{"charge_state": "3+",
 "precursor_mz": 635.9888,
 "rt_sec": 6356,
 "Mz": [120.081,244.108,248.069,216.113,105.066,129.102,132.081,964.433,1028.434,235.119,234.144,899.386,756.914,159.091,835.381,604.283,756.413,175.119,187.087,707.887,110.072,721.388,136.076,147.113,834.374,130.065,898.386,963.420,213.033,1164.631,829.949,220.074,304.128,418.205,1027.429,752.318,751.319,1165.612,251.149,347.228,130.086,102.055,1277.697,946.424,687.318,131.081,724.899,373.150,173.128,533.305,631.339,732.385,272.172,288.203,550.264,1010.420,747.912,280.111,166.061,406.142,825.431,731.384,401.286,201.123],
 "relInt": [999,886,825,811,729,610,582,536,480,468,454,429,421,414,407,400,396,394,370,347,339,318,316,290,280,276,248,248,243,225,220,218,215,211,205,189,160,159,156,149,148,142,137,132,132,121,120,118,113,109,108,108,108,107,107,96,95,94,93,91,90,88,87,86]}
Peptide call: SC[+57.0215]FPHLSDKLSTWISK
Certainty: confident, 99%
Bond coverage: 10 of 15 | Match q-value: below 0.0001 | Protein: Sodium-coupled monocarboxylate transporter 2 (Slc5a12, Q49B93) | Precursor neutral mass: 1904.945 Da
Annotation: imm H at 110.072, imm F at 120.081, y1-H2O at 129.102, y1-NH3 at 130.086, y1 at 147.113, imm W at 159.091, a2 at 220.074, y2 at 234.144, b2 at 248.069, y3 at 347.228, y4 at 533.305, int. PHLSD at 550.264, b12^2 at 687.318, y12^2 at 707.887, y6 at 721.388, y13^2 at 756.413, y13^2 iso1 at 756.914, y14^2 at 829.949, y10 at 1164.631, y11 at 1277.697
Probable co-eluting peptide: GWEFM[+15.9949]WNER, charge 2, m/z 635.77; its peaks: y1 at 175.119, b2 at 244.108, b3 at 373.150, y3 at 418.205, y4 at 604.283, y5 at 751.319, y6 at 898.386, y7 at 1027.429

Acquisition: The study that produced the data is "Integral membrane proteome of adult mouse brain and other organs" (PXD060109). In terms of species, the sample is from Mus musculus. The protease used was trypsin.